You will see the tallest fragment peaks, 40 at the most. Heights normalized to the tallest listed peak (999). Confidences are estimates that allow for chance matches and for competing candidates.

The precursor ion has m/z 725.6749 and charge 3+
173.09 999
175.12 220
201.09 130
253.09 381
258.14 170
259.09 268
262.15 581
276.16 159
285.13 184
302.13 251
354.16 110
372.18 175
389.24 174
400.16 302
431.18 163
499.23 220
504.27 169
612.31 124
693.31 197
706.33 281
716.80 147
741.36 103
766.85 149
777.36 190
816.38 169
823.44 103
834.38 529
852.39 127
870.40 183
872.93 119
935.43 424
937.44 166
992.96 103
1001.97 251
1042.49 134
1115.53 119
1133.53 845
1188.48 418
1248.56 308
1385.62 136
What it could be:
1) TAEELVFHDPTTGASDDIEK (confidence 99%)
Mods: none; Elemental formula: C93H143N23O37; Error: +0.6 ppm; Explained intensity: 80%; Bonds covered: 15 of 19; Precursor neutral mass: 2174.003 Da; Order not fixed by the main ion series: T1-A2, P10-T11, S15-D16, E19-K20
Explained peaks:
173.09  b2
201.09  int. AE
253.09  int. HD
258.14  y2-H2O
259.09  int. EE
276.16  y2
285.13  int. FH
302.13  b3
354.16  int. EEL-H2O
372.18  int. EEL
389.24  y3
400.16  int. FHD
431.18  b4
499.23  int. VFHD
504.27  y4
693.31  y13^2
706.33  y6
766.85  y14^2
777.36  y7
816.38  y15^2
834.38  y8
872.93  y16^2
935.43  y9
937.44  y17^2
992.96  y18-H2O^2
1001.97  y18^2
1042.49  b9
1115.53  y11-H2O
1133.53  y11
1248.56  y12
1385.62  y13

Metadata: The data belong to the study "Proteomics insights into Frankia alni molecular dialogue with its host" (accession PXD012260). The sample material stems from Frankia alni ACN14a. Sample details: strain: ACN14a. Protease: trypsin. Spectrometer: Q Exactive.